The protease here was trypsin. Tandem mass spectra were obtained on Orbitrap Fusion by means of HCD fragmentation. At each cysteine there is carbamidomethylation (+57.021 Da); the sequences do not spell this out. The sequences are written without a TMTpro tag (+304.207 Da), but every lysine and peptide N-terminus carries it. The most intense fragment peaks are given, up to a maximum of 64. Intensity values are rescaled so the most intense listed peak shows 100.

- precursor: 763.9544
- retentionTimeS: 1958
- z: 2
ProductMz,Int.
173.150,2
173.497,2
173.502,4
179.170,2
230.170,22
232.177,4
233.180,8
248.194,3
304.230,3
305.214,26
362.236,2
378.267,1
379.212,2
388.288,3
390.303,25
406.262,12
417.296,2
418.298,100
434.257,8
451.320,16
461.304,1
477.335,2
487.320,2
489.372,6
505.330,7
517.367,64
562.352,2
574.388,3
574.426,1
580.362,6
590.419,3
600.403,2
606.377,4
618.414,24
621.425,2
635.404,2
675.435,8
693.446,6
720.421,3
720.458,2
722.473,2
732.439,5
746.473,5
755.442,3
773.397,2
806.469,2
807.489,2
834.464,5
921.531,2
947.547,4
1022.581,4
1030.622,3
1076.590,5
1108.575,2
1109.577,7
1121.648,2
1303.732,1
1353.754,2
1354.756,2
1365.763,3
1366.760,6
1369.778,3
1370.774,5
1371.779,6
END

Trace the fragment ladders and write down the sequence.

The neutral mass is 1525.894 Da for the 2+ precursor at m/z 763.9544.

y series, C-terminal residue first, counted from water plus a proton (19.018):
y1 451.320: +432.302 = K(+304.21)
y2 580.362: +129.042 = E
y3 693.446: +113.084 = L/I
y4 807.489: +114.043 = N
y5 921.531: +114.042 = N
y6 1022.581: +101.050 = T
y7 1121.648: +99.067 = V
Gap between the last y ion and the whole peptide (MH+): 405.25 = T with the terminal +304.21

b series, reading in from the N-terminus, initial value a proton (1.007):
b1 406.262: +405.255 = T with the terminal +304.21
b2 505.330: +99.068 = V
b3 606.377: +101.047 = T
b4 720.421: +114.044 = N
b5 834.464: +114.043 = N
b6 947.547: +113.083 = L/I
b7 1076.590: +129.043 = E
Between the last b ion and the whole peptide (MH+ - H2O): 432.30 = K(+304.21)

The spectrum matches TVTNNLEK, whose calculated mass is 1525.896 Da. These steps cannot tell L from I.

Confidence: 0.99
Annotated peaks: 305.21 [intact tag], 378.27 [a1], 406.26 [b1], 451.32 [y1], 477.34 [a2], 487.32 [b2-H2O], 505.33 [b2], 562.35 [y2-H2O], 580.36 [y2], 606.38 [b3], 675.44 [y3-H2O], 693.45 [y3], 720.42 [b4], 755.44 [parent-NH3(2+)], 806.47 [a5], 807.49 [y4], 834.46 [b5], 921.53 [y5], 947.55 [b6], 1022.58 [y6], 1076.59 [b7], 1121.65 [y7]